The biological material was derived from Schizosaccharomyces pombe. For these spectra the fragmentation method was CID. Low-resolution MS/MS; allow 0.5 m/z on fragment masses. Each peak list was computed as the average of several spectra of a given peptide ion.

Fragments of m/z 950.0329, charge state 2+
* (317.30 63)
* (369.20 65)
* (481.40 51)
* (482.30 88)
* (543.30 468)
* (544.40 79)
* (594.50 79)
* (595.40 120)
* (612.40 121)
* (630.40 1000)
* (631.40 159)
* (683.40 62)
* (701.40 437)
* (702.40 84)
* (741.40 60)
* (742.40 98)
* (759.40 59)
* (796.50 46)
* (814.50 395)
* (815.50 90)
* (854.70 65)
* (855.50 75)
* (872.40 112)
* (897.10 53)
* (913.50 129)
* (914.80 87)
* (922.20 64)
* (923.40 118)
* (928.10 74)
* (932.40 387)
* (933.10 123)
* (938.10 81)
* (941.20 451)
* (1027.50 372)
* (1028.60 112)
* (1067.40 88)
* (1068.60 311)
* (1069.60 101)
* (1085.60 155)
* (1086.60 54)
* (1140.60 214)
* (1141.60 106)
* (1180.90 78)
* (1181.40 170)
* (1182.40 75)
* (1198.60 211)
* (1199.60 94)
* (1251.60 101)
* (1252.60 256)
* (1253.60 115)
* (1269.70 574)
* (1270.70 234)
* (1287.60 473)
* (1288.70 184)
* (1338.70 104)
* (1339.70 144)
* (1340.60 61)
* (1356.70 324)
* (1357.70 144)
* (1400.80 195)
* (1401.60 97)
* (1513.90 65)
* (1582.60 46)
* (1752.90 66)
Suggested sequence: QEQIIFLNVIASPEGLK
Conf.: 99%
Modifications: none
Calculated mass: 1898.0513 Da
Protein: Uracil phosphoribosyltransferase 1 (SPAC1B3.01c, O13867)
Protein positions: 161-177
Taxon: Schizosaccharomyces pombe
Order not shown by the fragments: Q1-Q3, P13-E14, G15-L16
Matched peaks:
| m/z | ion |
|---|---|
| 317.30 | y3 |
| 369.20 | b3-NH3 |
| 481.40 | b4-H2O |
| 482.30 | b4-NH3 |
| 543.30 | y5 |
| 544.40 | y5 13C |
| 594.50 | b5-H2O |
| 595.40 | b5-NH3 |
| 612.40 | b5 |
| 630.40 | y6 |
| 631.40 | y6 13C |
| 683.40 | y7-H2O |
| 701.40 | y7 |
| 702.40 | y7 13C |
| 741.40 | b6-H2O |
| 742.40 | b6-NH3 |
| 759.40 | b6 |
| 796.50 | y8-H2O |
| 814.50 | y8 |
| 815.50 | y8 13C |
| 855.50 | b7-NH3 |
| 872.40 | b7 |
| 913.50 | y9 |
| 941.20 | prec-H2O²⁺ |
| 1027.50 | y10 |
| 1028.60 | y10 13C |
| 1068.60 | b9-NH3 |
| 1069.60 | b9-NH3 13C |
| 1085.60 | b9 |
| 1086.60 | b9 13C |
| 1140.60 | y11 |
| 1141.60 | y11 13C |
| 1198.60 | b10 |
| 1199.60 | b10 13C |
| 1251.60 | b11-H2O |
| 1252.60 | b11-NH3 |
| 1253.60 | b11-NH3 13C |
| 1269.70 | b11 |
| 1287.60 | y12 |
| 1288.70 | y12 13C |
| 1338.70 | b12-H2O |
| 1339.70 | b12-NH3 |
| 1340.60 | b12-NH3 13C |
| 1356.70 | b12 |
| 1357.70 | b12 13C |
| 1400.80 | y13 |
| 1513.90 | y14 |
| 1752.90 | b16 |